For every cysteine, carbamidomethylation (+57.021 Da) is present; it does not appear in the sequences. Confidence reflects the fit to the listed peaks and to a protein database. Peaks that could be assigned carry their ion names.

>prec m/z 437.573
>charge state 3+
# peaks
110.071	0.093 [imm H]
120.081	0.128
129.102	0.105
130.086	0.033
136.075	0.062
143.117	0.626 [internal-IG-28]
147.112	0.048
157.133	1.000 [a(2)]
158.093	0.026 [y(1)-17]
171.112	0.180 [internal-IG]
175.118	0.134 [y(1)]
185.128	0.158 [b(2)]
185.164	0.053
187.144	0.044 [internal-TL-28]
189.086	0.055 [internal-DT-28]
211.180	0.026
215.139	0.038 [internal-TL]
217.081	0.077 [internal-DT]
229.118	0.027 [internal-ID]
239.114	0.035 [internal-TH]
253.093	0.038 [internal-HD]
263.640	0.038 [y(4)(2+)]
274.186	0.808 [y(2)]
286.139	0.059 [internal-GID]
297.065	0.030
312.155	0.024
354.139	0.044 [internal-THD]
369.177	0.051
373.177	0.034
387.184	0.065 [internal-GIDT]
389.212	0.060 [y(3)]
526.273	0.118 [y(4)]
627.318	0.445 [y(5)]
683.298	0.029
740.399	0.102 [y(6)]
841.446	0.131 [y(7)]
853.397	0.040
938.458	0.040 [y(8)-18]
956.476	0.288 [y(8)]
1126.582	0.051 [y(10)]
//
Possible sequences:
1. AIGIDTLTHDVR, 99%
Modified residues: none
Chemical formula: C56H95N17O19
Calculated monoisotopic mass: 1309.6990 Da
Share of listed intensity explained: 88%
Cleavages seen: 9 of 11
Neutral mass: 1309.697 Da
Order taken from the database: A1-I2, G3-I4

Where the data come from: Proteins were cut into peptides with trypsin. The mass spectrometer was Q Exactive. These are deconvoluted peaks, so an ion of higher charge, the precursor included, can appear at its 1+ m/z.